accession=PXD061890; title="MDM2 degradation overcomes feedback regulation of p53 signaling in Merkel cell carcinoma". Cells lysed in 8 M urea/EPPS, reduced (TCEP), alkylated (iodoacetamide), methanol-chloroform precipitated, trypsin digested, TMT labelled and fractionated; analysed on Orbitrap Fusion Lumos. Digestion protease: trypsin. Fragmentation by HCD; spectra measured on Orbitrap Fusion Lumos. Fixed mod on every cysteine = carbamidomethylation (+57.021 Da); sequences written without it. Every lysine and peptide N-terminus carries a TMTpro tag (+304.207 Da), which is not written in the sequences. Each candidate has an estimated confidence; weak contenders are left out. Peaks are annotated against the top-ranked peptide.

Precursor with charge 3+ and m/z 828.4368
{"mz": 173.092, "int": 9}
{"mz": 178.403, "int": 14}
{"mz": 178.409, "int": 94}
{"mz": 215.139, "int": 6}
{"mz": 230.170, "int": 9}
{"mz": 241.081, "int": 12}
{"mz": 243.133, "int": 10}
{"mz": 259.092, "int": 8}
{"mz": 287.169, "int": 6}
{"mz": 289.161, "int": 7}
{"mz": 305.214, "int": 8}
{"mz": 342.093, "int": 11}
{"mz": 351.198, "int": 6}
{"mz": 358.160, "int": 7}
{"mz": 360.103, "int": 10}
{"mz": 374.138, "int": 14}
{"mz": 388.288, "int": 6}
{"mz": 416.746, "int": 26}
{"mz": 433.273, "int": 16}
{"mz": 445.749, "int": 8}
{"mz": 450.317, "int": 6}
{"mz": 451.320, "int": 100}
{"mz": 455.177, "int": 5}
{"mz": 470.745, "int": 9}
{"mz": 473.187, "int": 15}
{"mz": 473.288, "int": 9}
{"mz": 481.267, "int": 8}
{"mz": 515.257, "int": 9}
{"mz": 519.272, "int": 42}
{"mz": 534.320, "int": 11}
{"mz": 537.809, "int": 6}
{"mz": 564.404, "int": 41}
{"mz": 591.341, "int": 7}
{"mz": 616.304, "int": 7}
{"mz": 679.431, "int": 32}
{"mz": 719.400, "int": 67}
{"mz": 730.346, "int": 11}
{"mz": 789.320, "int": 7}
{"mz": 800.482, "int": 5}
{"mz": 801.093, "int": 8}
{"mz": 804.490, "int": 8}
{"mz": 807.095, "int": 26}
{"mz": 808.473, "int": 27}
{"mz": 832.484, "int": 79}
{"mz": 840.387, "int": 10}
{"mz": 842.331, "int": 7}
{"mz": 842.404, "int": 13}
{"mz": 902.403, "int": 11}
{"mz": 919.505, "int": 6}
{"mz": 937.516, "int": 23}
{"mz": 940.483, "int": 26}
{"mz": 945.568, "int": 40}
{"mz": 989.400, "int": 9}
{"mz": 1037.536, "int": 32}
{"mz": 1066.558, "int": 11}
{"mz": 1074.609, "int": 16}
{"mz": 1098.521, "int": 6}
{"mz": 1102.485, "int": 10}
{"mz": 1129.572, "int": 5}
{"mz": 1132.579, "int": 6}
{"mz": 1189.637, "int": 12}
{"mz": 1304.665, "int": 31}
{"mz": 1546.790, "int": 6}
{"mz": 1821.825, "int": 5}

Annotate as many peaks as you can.
451.320: y1
564.404: y2
679.431: y3
808.473: y4
937.516: y5
1066.558: y6
433.273: b1
534.320: b2
591.341: b3
719.400: b4
832.484: b5
945.568: b6
1074.609: b7
1189.637: b8
1304.665: b9
1546.790: b11
919.505: y5-H2O
804.490: a5
215.139: int IE-CO
241.081: int EE-H2O
243.133: int IE
259.092: int EE
342.093: int EDD-H2O
358.160: int IED
360.103: int EDD
473.187: int IEDD
305.214: tag ion

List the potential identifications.
QTGQIIEDDLEEEDIK (confidence 0.99)

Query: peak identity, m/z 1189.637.
Ion b8 is the peak at m/z 1189.637: the first 8 residues (QTGQIIED), charge 1+.

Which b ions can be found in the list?
b1, b2, b3, b4, b5, b6, b7, b8, b9 and b11.

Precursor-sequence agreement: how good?
Theoretical m/z = 828.4385, thus error = -2.0 ppm.

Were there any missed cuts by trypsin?
Missed cleavages: none.